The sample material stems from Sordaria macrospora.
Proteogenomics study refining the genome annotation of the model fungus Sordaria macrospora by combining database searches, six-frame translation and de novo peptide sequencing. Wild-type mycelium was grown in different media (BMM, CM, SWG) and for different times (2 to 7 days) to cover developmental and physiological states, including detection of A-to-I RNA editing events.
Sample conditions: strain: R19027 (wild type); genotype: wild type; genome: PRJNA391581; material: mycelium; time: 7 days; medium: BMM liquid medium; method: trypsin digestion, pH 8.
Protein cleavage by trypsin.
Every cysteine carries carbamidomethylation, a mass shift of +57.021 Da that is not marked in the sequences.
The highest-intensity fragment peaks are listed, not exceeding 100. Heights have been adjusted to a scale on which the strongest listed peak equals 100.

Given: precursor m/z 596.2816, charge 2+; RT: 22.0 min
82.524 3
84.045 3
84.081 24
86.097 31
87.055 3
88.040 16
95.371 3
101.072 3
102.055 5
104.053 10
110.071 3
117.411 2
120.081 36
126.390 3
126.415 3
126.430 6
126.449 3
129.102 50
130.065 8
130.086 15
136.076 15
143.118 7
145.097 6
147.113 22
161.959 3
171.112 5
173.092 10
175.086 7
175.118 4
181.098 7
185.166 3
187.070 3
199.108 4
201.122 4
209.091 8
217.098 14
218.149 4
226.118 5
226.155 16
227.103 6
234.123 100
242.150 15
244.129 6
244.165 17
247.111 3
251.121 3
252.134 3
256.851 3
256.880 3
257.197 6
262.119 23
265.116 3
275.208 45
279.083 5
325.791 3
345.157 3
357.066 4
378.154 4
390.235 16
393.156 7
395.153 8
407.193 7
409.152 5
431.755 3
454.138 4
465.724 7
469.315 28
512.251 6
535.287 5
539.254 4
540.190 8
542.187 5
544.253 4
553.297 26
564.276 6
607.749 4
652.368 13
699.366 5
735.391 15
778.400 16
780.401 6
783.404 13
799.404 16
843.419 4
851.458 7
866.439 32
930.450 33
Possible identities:
1. NFM(ox)MVYDKK (0.60)
2. NFMM(ox)VYDKK (0.40)
Localization is not certain.
Protein: Protein PBDC1 homolog (SMACR_08614, A0A8S8ZHK7)
Protein positions: 91-99
Protein's organism: Sordaria macrospora
Peak assignments, assuming the first: 234.123 a2, 129.102 y1-H2O, 275.208 y2, 120.081 imm. F, 930.450 y7, 866.439 y7-CH4SO, 553.297 y4, 84.081 imm. K-NH3, 262.119 b2, 147.113 y1, 88.040 imm. D, 390.235 y3, 136.076 imm. Y, 130.086 y1-NH3, 783.404 y6, 652.368 y5, 104.053 imm. M, 540.190 b4, 465.724 y7^2, 407.193 internal YDK, 244.129 internal DK, 564.276 parent-CH4SO^2, 257.197 y2-H2O, 279.083 internal M(ox)M, 535.287 y4-H2O, 409.152 b3, 539.254 y8^2, 378.154 internal M(ox)MV, 345.157 b3-CH4SO, 87.055 a1